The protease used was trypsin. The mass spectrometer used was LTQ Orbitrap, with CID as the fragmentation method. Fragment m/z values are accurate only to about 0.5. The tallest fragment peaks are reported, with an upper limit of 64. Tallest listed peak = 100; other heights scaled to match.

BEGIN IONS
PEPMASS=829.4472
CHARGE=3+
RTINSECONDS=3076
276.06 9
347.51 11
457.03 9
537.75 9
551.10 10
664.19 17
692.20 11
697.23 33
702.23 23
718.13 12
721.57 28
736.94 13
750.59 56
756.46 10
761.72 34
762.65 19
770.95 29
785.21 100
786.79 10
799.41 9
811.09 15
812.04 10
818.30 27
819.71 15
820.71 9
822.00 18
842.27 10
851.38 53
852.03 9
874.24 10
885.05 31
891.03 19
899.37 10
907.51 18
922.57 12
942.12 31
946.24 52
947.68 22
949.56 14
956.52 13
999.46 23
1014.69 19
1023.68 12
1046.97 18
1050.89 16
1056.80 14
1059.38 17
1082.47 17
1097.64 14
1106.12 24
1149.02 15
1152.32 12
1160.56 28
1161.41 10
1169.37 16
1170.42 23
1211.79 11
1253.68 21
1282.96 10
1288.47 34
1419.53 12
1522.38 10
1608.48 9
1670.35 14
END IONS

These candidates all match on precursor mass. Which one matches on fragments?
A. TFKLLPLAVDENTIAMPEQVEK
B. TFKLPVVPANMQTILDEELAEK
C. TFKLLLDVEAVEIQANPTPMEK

Answer: B

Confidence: near certain, 99%
Peak annotations: 276.06 is y(2), 718.13 is y(6), 946.24 is y(8), 1059.38 is y(9), 1160.56 is y(10), 1288.47 is y(11), 1419.53 is y(12), 851.38 is y(15)²⁺, 999.46 is y(18)²⁺, 785.21 is b(7), 664.19 is b(12)²⁺, 770.95 is b(14)²⁺, 885.05 is b(16)²⁺, 949.56 is b(17)²⁺, 1106.12 is b(20)²⁺, 1170.42 is b(21)²⁺, 842.27 is y(15)-H2O²⁺, 761.72 is b(14)-H2O²⁺, 818.30 is b(15)-H2O²⁺, 1161.41 is y(10) 13C